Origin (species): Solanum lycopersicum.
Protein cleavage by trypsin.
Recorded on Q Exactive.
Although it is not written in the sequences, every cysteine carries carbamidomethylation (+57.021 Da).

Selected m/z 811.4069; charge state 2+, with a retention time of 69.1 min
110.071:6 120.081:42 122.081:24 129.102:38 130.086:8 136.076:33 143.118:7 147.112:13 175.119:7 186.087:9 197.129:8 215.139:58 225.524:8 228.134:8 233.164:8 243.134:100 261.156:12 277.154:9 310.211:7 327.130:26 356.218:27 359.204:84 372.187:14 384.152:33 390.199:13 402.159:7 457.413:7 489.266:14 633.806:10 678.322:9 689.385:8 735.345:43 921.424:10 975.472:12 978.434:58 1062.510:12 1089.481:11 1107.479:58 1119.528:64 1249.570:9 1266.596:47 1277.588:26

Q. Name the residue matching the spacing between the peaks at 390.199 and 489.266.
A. The spacing of 99.067 matches valine (V), whose residue mass is 99.068.

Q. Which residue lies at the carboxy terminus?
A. K (lysine).

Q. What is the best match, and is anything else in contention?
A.
#1 ELIFGSGNDSLVENK 0.99

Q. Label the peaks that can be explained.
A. 120.081 immonium F | 129.102 y1-H2O | 130.086 y1-NH3 | 147.112 y1 | 215.139 a2 | 243.134 b2 | 261.156 y2 | 356.218 b3 | 372.187 y3-H2O | 390.199 y3 | 489.266 y4 | 633.806 y12^2+ | 689.385 y6 | 975.472 y9 | 1062.510 y10 | 1119.528 y11 | 1249.570 y12-NH3 | 1266.596 y12
Probably co-isolated: ESQGIEGWGGFDPSR/2 at m/z 811.37, with 175.119 y1 | 359.204 y3 | 402.159 b4 | 678.322 y6 | 735.345 y7 | 921.424 y8 | 1107.479 y10 | 1277.588 y12